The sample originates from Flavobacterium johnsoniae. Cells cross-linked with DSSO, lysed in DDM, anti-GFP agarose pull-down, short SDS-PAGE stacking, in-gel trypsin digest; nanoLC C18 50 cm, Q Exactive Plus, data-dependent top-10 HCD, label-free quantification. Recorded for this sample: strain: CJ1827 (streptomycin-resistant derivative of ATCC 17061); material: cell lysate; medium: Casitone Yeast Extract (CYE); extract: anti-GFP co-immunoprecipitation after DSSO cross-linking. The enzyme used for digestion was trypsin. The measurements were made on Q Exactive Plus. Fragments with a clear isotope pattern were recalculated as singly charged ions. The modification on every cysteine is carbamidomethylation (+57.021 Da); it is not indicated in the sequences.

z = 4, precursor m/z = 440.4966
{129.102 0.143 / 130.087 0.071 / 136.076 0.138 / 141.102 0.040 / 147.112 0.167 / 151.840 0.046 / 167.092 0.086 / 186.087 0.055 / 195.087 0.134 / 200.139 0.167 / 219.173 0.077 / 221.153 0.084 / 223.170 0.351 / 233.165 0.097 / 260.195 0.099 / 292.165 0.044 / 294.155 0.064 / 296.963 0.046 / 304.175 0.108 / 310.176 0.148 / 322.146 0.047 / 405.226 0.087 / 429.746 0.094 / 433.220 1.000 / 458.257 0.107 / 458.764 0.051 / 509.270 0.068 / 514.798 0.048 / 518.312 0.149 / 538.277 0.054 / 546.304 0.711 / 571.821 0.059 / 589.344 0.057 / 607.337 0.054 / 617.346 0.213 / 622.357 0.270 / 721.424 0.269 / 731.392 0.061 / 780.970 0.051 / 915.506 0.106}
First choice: RFELANIGHVIAQYK 99%
Formula: C81H127N23O21 | Matched intensity: 79%
Peak identities:
| m/z | ion |
|---|---|
| 433.220 | b3+ |
| 546.304 | b4+ |
| 622.357 | y5+ |
| 721.424 | y6+ |
| 617.346 | b5+ |
| 147.112 | y1+ |
| 518.312 | a4+ |
| 310.176 | y2+ |
| 129.102 | y1-H2O+ |
| 136.076 | imm(Y) |
| 195.087 | internal-GH |
| 304.175 | b2+ |
| 458.257 | y8++ |
| 915.506 | y8+ |
| 429.746 | y7++ |
| 405.226 | y11+++ |
| 167.092 | internal-GH-CO |
| 130.087 | y1-NH3+ |
| 509.270 | y4+ |
| 294.155 | internal-GHV |
| 731.392 | b6+ |
| 571.821 | y10++ |
| 589.344 | a5+ |
| 186.087 | internal-AN |
| 607.337 | y11++ |
| 514.798 | y9++ |
| 292.165 | y2-H2O+ |